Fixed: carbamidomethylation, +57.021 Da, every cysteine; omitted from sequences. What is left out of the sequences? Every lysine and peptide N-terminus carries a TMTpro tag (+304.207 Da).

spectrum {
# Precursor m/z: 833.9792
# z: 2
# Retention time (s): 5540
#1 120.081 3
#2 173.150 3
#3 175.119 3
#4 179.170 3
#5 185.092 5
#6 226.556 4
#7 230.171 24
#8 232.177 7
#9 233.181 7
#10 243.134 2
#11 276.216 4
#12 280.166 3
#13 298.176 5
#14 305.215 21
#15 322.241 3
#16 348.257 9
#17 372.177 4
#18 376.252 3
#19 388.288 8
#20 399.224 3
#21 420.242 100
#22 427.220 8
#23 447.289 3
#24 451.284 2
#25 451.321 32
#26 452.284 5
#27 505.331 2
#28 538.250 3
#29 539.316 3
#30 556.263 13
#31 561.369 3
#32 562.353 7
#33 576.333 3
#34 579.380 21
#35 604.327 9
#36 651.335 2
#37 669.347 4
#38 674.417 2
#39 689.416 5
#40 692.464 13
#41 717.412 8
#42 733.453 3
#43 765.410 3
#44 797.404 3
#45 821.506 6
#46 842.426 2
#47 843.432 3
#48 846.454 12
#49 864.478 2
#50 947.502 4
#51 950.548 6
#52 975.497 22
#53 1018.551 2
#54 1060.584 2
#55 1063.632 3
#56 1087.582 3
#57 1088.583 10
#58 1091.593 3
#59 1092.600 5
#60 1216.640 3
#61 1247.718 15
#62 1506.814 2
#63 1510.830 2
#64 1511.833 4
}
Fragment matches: {"y1": 451.321, "y2": 579.380, "y3": 692.464, "y4": 821.506, "y5": 950.548, "y6": 1063.632, "y8": 1247.718, "b1": 420.242, "b3": 604.327, "b4": 717.412, "b5": 846.454, "b6": 975.497, "b7": 1088.583, "b8": 1216.640, "y2-H2O": 561.369, "y2-NH3": 562.353, "a3": 576.333, "a4": 689.416, "a6": 947.502, "a7": 1060.584, "int. PS": 185.092, "int. LE": 243.134, "int. PSL-H2O": 280.166, "int. PSL": 298.176, "int. LEE": 372.177, "int. PSLE": 427.220, "int. PSLEE": 556.263, "int. PSLEEI": 669.347, "cleaved tag": 305.215}
Ranking: {"DPSLEEIQK": 0.99}
Elemental formula: C61[13C]14H125N13[15N]4O24; Explained intensity: 71%; From protein: Stathmin-4 (Stmn4, P63043); Residues: 88-96; Organism: Rattus norvegicus; Observed mass: 1665.944 Da

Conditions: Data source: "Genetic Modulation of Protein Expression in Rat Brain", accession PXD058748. The sample was taken from Rattus norvegicus. Recorded for this sample: material: whole brain. The digest was prepared with trypsin. Mass spectrometer Orbitrap Fusion, fragmentation HCD.